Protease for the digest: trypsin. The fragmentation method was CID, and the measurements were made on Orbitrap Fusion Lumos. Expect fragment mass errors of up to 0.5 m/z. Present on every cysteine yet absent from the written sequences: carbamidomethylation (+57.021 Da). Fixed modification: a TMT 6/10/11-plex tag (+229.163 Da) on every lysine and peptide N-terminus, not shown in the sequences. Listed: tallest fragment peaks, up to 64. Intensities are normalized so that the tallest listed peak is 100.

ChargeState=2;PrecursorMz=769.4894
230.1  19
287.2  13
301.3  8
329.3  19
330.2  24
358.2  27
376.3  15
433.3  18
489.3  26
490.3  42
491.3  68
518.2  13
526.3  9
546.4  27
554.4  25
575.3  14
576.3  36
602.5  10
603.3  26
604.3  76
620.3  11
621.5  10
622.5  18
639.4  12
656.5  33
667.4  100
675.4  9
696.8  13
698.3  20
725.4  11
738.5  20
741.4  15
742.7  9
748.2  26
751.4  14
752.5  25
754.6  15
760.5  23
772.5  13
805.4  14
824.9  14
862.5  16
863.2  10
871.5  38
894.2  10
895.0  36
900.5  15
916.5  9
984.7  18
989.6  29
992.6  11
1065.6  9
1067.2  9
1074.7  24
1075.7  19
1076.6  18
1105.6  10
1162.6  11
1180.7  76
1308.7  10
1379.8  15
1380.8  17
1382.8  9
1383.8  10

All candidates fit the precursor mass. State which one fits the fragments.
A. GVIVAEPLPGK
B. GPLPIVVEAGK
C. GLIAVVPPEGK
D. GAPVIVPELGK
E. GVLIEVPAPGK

Choose D, GAPVIVPELGK. Matched b and y ions stand at 5 for A, 5 for B, 5 for C, 16 for D and 7 for E.

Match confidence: 99%
Peak annotations: 667.4: b5; 1180.7: y9; 871.5: y6; 546.4: y3; 358.2: b2; 554.4: b4; 330.2: a2; 760.5: prec-H2O 2+; 738.5: a6; 433.3: y2; 984.7: y7; 376.3: y1; 287.2: b1; 772.5: y5; 639.4: a5; 1162.6: b10; 992.6: b8; 1105.6: b9; 526.3: a4; 675.4: y4